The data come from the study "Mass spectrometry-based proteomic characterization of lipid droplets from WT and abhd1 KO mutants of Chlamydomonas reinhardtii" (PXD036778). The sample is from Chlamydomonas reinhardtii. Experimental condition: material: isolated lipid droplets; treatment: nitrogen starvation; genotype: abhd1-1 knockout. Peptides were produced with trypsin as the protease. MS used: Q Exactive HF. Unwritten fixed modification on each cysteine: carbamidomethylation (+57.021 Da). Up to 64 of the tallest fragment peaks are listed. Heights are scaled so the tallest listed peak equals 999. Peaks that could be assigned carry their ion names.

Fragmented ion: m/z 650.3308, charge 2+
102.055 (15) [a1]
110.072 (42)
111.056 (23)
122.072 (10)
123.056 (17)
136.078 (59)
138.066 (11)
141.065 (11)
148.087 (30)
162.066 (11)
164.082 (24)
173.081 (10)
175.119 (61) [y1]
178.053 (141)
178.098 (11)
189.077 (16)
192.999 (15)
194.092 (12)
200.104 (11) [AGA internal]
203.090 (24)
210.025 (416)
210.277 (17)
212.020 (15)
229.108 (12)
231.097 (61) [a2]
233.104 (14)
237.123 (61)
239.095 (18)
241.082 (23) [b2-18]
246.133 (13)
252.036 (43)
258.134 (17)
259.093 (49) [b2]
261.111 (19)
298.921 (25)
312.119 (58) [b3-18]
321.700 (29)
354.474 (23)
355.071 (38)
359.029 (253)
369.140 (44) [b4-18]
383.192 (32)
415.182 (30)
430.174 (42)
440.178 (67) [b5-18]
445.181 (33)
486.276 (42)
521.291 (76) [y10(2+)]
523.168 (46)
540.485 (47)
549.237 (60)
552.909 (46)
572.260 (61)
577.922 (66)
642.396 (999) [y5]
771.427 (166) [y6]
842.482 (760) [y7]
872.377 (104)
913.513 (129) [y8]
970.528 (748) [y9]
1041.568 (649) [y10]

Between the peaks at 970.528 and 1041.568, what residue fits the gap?
The residue mass of alanine (A) is 71.037, which matches the gap of 71.040.

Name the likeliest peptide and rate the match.
EEAGAAEPKLER
Confidence: 99%

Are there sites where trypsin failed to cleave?
1: after K9.

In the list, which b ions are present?
b2.

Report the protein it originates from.
DUF1365-domain-containing protein (CHLRE_06g269300v5, A0A2K3DN87), residues 78 to 89.

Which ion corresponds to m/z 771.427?
The peak at m/z 771.427 is assigned to y6, which represents the last 6 residues (EPKLER), charge 1+.